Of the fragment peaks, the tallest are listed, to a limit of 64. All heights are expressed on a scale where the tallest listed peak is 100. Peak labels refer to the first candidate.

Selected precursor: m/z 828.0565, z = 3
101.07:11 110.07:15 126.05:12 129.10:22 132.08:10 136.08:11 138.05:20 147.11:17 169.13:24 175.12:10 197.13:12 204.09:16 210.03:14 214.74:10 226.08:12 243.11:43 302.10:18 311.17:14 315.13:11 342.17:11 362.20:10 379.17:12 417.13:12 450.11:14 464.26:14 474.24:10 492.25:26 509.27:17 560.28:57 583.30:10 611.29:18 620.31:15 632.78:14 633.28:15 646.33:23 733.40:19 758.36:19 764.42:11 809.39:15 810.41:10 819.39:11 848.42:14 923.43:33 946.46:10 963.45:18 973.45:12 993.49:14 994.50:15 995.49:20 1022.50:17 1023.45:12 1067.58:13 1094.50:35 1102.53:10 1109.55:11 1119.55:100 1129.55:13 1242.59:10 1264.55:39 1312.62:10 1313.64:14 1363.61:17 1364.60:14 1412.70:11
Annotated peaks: y1 147.11; y3 362.20; y4 509.27; y5 646.33; y6 809.39; y7 923.43; y8 1022.50; y9 1119.55; y9++ 560.28; b4 379.17; b5 492.25; b6 620.31; b7 733.40; b8 848.42; b9 963.45; b12 1264.55; b12++ 632.78; b13 1363.61; y1-H2O 129.10; y9-NH3 1102.53; b5-H2O 474.24; a5 464.26; internal VP-CO 169.13; internal VP 197.13; internal DGE 302.10; internal PVN 311.17; internal DDGE 417.13; internal PVNYH 611.29; internal PVNYHF 758.36; immonium Q 101.07; immonium H 110.07; immonium Y 136.08; b12++ iso1 633.28
Best hit: GPSHIQLDDGEDVPVNYHFNTK, 99%
Monoisotopic mass: 2481.1561 Da
Error: -3.4 ppm
Share of listed intensity explained: 61%
Backbone bonds with an ion: 15 of 21
Order not fixed by the main ion series: G1-H4, G10-D12, N20-T21

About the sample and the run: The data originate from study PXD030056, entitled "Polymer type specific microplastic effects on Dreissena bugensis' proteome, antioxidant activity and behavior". The sample comes from Dreissena rostriformis bugensis. Sample conditions: material: digestive gland. Proteins were proteolysed with trypsin. The instrument used was Q Exactive HF-X.